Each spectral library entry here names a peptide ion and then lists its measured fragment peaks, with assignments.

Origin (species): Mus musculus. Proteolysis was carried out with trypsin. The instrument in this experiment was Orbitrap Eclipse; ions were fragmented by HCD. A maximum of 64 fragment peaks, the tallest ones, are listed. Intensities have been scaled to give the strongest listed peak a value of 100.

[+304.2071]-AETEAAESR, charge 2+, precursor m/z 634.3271
{111.057, 7};{115.087, 8};{118.228, 7};{118.231, 8};{148.426, 9};{158.092, 15} (y1-NH3)
{169.005, 10};{175.119, 28} (y1);{176.326, 10};{181.598, 49};{181.605, 84};{184.011, 10}
{194.111, 11};{201.232, 10};{262.151, 42} (y2);{407.446, 11};{416.191, 13};{467.036, 11}
{505.297, 14} (b2);{533.267, 26} (y5);{618.126, 11};{735.383, 27} (b4);{763.356, 15} (y7);{877.458, 15} (b6)
{892.403, 21} (y8);{938.791, 14};{1006.500, 15} (b7);{1092.493, 15};{1094.512, 13};{1095.501, 21}
{1106.509, 44};{1107.507, 79};{1109.518, 39};{1110.521, 55};{1111.524, 60};{1112.526, 100}
Chance of being right: 99%

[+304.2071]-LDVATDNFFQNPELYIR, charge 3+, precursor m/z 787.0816
{110.071, 16};{120.081, 100} (immonium F);{136.076, 25} (immonium Y);{155.082, 18};{171.113, 10} (int VA);{175.119, 37} (y1)
{181.597, 55};{181.604, 90};{197.128, 10};{199.108, 16} (int PE-CO);{209.140, 10};{212.443, 12}
{227.103, 26} (int PE);{230.171, 16};{233.564, 11};{244.130, 28};{275.309, 10};{299.487, 10}
{305.215, 41} (whole tag);{323.225, 11};{331.126, 15} (int TDN);{340.187, 22} (int PEL);{341.146, 18} (int NPE);{345.258, 10}
{390.305, 17} (a1);{393.737, 12};{394.240, 12};{404.283, 11};{418.299, 66} (b1);{439.198, 10}
{451.320, 34};{492.415, 10};{518.328, 11};{524.193, 11};{533.325, 74} (b2);{546.358, 63}
{564.351, 23} (y4);{565.368, 11};{578.845, 15};{592.842, 29};{627.275, 11};{631.446, 16}
{632.395, 64} (b3);{642.877, 14};{659.442, 40};{676.469, 16};{691.912, 20};{703.431, 68} (b4)
{759.501, 11};{775.141, 11};{790.446, 68} (y6);{839.477, 16};{887.463, 22} (y7-NH3);{904.489, 43} (y7)
{919.508, 27} (b6);{948.552, 11};{973.535, 15};{1015.523, 17};{1032.549, 29} (y8);{1033.550, 59} (b7)
{1047.617, 18};{1086.613, 21};{1134.608, 11};{1179.620, 32} (y9)
Chance of being right: 99%

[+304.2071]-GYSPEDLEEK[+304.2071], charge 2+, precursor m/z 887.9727
{156.077, 5};{173.150, 5};{181.599, 35};{181.606, 16};{230.170, 34};{232.177, 8}
{233.181, 10};{243.134, 6} (int LE);{305.215, 33} (whole tag);{323.226, 4};{342.130, 13} (int PED);{356.620, 4}
{362.236, 53} (b1);{388.288, 12};{451.320, 50} (y1);{497.304, 31} (a2);{525.300, 59} (b2);{562.350, 7} (y2-H2O)
{580.363, 43} (y2);{584.259, 5} (int PEDLE);{584.337, 19} (a3);{594.321, 5} (b3-H2O);{612.331, 81} (b3);{676.341, 6}
{691.397, 7} (y3-H2O);{709.407, 35} (y3);{710.424, 5};{713.299, 5} (int PEDLEE);{727.415, 4};{810.433, 6} (a5)
{822.489, 72} (y4);{838.427, 19} (b5);{859.406, 7};{878.965, 6} (parent-H2O++);{937.515, 24} (y5);{953.453, 100} (b6)
{972.996, 11};{982.007, 5};{1003.475, 5};{1006.493, 5};{1008.493, 10};{1066.541, 29} (b7)
{1072.394, 4};{1145.599, 7} (y7-H2O);{1163.612, 96} (y7);{1164.485, 5};{1167.586, 9} (a8);{1195.581, 40} (b8)
{1250.644, 32} (y8);{1296.627, 8} (a9);{1324.623, 35} (b9);{1342.630, 7};{1381.624, 6};{1413.715, 5} (y9)
{1470.728, 21};{1545.776, 20};{1595.794, 7};{1596.777, 13};{1599.786, 6};{1601.805, 12}
{1613.801, 48};{1614.799, 67};{1617.809, 58};{1619.816, 67}
Chance of being right: 99%

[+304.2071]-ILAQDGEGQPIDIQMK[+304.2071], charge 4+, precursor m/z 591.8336
{167.082, 5};{169.061, 3} (int GE-H2O);{173.056, 3} (int DG);{181.600, 3};{183.149, 27} (int PI-CO);{186.088, 8} (int GQ)
{187.072, 13} (int GE);{200.103, 6} (int AQ);{201.124, 10} (int ID-CO);{211.144, 9} (int PI);{227.067, 5};{229.119, 5} (int ID)
{230.171, 5};{242.150, 3} (int IQ);{244.093, 11} (int QD);{284.088, 5} (int DGE-H2O);{297.120, 3};{298.104, 6}
{301.714, 7};{302.099, 8} (int DGE);{305.215, 11} (whole tag);{315.130, 7} (int AQD);{326.172, 64} (int PID);{346.708, 10}
{365.743, 3};{388.289, 3};{390.304, 15} (a1);{411.261, 8};{418.299, 68} (b1);{423.257, 5}
{437.204, 3};{439.256, 7} (int PIDI);{450.318, 3};{451.321, 73} (y1);{451.768, 5};{469.168, 4}
{487.179, 4};{503.388, 3} (a2);{530.381, 3};{531.383, 100} (b2);{567.315, 7} (int PIDIQ);{574.426, 4} (a3)
{574.838, 8} (y7++);{582.361, 75} (y2);{601.419, 3};{602.421, 69} (b3);{619.447, 4};{692.409, 4} (y3-H2O)
{693.394, 19} (y3-NH3);{710.420, 30} (y3);{730.480, 25} (b4);{823.504, 9} (y4);{845.506, 18} (b5);{885.501, 3} (b6-NH3)
{902.528, 11} (b6);{921.505, 5} (y5-NH3);{938.531, 20} (y5);{1031.571, 9} (b7);{1088.593, 7} (b8);{1105.618, 4}
{1148.667, 9} (y7);{1188.655, 3} (a9);{1198.639, 3} (b9-H2O);{1216.651, 15} (b9)
Chance of being right: 99%

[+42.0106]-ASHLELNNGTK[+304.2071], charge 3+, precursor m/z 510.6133
{110.072, 17} (immonium H);{194.648, 3};{197.104, 5} (int SH-CO);{210.088, 3};{212.067, 3};{215.139, 4} (int LE-CO)
{223.156, 3} (int HL-CO);{225.099, 8} (int SH);{228.135, 3} (int LN);{230.171, 5};{243.134, 5} (int LE);{251.151, 5} (int HL)
{267.682, 4} (y2-H2O++);{292.141, 4};{296.194, 11} (y3-H2O++);{305.215, 13} (whole tag);{307.104, 3};{310.152, 15} (a3)
{320.136, 13} (b3-H2O);{325.115, 5};{335.696, 8};{336.188, 5};{338.146, 60} (b3);{338.182, 6} (int SHL)
{344.702, 4};{380.193, 3} (int HLE);{384.697, 2};{388.289, 10};{393.210, 3};{401.723, 2}
{423.236, 6} (a4);{426.566, 3};{433.219, 2} (b4-H2O);{438.199, 3};{449.752, 3};{450.318, 4}
{451.231, 43} (b4);{451.320, 100} (y1);{467.225, 8} (int SHLE);{477.300, 4};{489.736, 3} (b9++);{493.259, 3}
{500.231, 3};{534.358, 4} (y2-H2O);{552.278, 8} (a5);{552.368, 25} (y2);{562.263, 5} (b5-H2O);{580.273, 94} (b5)
{580.304, 3};{591.379, 15} (y3-H2O);{609.390, 16} (y3);{665.363, 4} (a6);{675.347, 5} (b6-H2O);{688.396, 8}
{693.358, 31} (b6);{705.422, 4} (y4-H2O);{706.406, 4} (y4-NH3);{723.433, 3} (y4);{762.379, 3};{779.406, 3} (a7)
{785.412, 3};{802.439, 6};{807.401, 21} (b7);{904.417, 3} (b8-NH3)
Chance of being right: 99%